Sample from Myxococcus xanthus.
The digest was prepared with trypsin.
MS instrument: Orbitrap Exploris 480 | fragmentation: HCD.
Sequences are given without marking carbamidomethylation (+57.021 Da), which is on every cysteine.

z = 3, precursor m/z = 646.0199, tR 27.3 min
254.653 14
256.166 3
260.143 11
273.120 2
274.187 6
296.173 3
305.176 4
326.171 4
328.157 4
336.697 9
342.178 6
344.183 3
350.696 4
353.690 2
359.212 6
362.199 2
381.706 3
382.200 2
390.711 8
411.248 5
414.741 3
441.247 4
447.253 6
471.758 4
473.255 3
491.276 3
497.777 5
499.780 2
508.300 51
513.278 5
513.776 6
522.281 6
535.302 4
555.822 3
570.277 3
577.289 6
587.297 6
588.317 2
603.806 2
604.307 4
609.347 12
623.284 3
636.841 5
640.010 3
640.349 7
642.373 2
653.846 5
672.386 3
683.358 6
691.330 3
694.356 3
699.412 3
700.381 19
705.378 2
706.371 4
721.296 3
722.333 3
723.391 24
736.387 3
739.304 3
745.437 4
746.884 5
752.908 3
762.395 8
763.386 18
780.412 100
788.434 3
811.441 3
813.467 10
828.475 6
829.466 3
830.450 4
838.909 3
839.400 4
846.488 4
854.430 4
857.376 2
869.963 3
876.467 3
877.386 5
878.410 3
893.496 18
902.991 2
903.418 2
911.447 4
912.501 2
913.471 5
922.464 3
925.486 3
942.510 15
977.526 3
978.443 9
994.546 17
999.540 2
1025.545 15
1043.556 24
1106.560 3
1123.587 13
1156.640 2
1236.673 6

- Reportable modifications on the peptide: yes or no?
  Modifications to report: none.

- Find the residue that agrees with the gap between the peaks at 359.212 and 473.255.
  The residue matching the gap of 114.043 is asparagine (N), residue mass 114.043.

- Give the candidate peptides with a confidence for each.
    MKVNNILETIGNTPHVR [firm, 99%]

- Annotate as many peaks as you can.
  274.187	y2
411.248	y3
508.300	y4
254.653	y4^2
609.347	y5
305.176	y5^2
723.391	y6
362.199	y6^2
780.412	y7
390.711	y7^2
893.496	y8
447.253	y8^2
994.546	y9
497.777	y9^2
1123.587	y10
1236.673	y11
260.143	b2
359.212	b3
473.255	b4
587.297	b5
700.381	b6
350.696	b6^2
813.467	b7
942.510	b8
471.758	b8^2
1043.556	b9
522.281	b9^2
1156.640	b10
491.276	y4-17
296.173	y5-18^2
705.378	y6-18
353.690	y6-17^2
762.395	y7-18
763.386	y7-17
381.706	y7-18^2
382.200	y7-17^2
876.467	y8-17
977.526	y9-17
1106.560	y10-17
830.450	y15-17^2
570.277	b5-17
683.358	b6-17
342.178	b6-17^2
925.486	b8-17
1025.545	b9-18
513.278	b9-18^2
672.386	a6
640.010	prec-18^3
640.349	prec-17^3
273.120	internal GNT
326.171	internal LET-18
344.183	internal LET
441.247	internal VNNI
513.776	b9-18^2 isotope

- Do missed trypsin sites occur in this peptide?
  Count: 1. Location: after K2.

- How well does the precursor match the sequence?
  Taking 646.0193 as the calculated m/z, the error equals +1.0 ppm.

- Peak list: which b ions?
  b2, b3, b4, b5, b6, b7, b8, b9 and b10.

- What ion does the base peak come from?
  The peak at m/z 780.412 comes from y7, that is, the last 7 residues (GNTPHVR), charge 1+.